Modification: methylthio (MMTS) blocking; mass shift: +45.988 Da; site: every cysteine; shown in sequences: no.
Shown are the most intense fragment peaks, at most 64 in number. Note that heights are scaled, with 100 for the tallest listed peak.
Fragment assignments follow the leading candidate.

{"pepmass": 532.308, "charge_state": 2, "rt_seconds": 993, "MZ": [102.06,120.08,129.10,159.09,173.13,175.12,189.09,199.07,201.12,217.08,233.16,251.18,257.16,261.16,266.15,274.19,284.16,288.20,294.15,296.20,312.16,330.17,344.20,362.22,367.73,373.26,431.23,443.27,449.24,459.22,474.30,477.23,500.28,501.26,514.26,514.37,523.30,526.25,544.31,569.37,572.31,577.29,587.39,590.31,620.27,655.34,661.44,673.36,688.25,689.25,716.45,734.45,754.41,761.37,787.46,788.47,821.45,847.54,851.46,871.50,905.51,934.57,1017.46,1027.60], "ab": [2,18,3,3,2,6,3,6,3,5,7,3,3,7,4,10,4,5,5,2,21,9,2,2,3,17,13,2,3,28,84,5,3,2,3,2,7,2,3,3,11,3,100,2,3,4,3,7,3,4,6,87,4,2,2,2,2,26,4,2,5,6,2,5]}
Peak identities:
a1 102.06
Imm-F 120.08
internal SL-CO 173.13
y1 175.12
a2 189.09
b2-H2O 199.07
internal SL 201.12
b2 217.08
internal LF-CO 233.16
y2-NH3 257.16
internal LF 261.16
y2 274.19
b3-H2O 312.16
b3 330.17
y6++ 367.73
y3 373.26
a4 449.24
b4-H2O 459.22
y4 474.30
b4 477.23
p-H2O++ 523.30
y5-H2O 569.37
b5-H2O 572.31
y5 587.39
b5 590.31
b6-H2O 673.36
y6-H2O 716.45
y6 734.45
y7 847.54
b8-H2O 871.50
y8 934.57
Proposed peptide: ESLFLTVVR
Reliability: fairly high
Mods: none; Chemical formula: C49H82N12O14; Intensity explained: 82%; Bond coverage: 8 of 8; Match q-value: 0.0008; Taxon: Trypanosoma brucei; Neutral mass: 1062.601 Da

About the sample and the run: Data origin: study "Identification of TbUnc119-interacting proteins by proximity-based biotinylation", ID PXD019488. This sample is of Trypanosoma brucei origin. Sample conditions: strain: procyclic form; material: cells; genotype: N-terminal BioID2 fusion of TbUnc119 (3HA-BioID2-TbUnc119), cumate-inducible; treatment: proximity biotinylation bait: TbUnc119; extract: streptavidin affinity-purified biotinylated proteins, on-bead trypsin digest. Protease: trypsin. Spectrometer: TripleTOF 5600.